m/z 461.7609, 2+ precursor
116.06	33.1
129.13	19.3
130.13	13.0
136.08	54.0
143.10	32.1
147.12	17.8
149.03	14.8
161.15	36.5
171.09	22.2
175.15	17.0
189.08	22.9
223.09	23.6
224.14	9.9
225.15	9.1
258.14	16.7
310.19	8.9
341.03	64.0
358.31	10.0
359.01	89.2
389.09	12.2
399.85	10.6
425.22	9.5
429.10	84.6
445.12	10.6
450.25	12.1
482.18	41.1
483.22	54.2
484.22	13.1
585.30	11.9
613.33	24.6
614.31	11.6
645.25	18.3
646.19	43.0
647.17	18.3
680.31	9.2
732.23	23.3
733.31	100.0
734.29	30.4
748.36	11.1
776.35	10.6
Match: not identified
Measured neutral mass: 921.507 Da

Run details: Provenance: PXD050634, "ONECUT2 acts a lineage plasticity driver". Taxon: Homo sapiens. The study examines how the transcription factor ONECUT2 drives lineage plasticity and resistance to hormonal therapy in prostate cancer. Digest: trypsin. Mass spectrometer used: Orbitrap Fusion Lumos. The fragment scans are low resolution (about ±0.5 m/z).